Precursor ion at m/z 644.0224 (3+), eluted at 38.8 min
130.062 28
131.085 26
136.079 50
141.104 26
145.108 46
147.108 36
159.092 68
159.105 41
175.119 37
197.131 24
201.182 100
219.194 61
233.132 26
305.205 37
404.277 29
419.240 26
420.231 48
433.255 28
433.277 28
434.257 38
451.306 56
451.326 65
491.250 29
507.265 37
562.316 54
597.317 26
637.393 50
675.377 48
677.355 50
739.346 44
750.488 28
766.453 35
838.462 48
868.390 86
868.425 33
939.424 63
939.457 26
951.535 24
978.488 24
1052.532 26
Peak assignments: y1 +K(itraq8) at 451.326 | y2 +W at 637.393 | y3 +L at 750.488 | b1 +(itraq8)-D at 420.231 | b2 +S at 507.265 | b4 +MT at 739.346 | b5 +E at 868.390 | b6 +A at 939.424 | b7 +L at 1052.532 | imm. W at 159.092
Candidate: (itraq8)-DSMTEALQLWK(itraq8)
Confidence in the match: 0.99
PTMs: an iTRAQ 8-plex tag on the N-terminus and an iTRAQ 8-plex tag on K11; Elemental formula: C72[13C]14H140N20[15N]2O25S; Theoretical neutral mass: 1929.0491 Da; Intensity explained: 31%; Bonds covered: 9 of 10; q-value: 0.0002

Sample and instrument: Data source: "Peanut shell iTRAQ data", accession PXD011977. In terms of species, the sample is from Arachis hypogaea. Experimental condition: run type: fraction series; material: shell; extract: high-pH reversed-phase peptide fraction; itraq channels: mixed treatment conditions. The proteins underwent trypsin digestion. The spectra were recorded on TripleTOF 5600.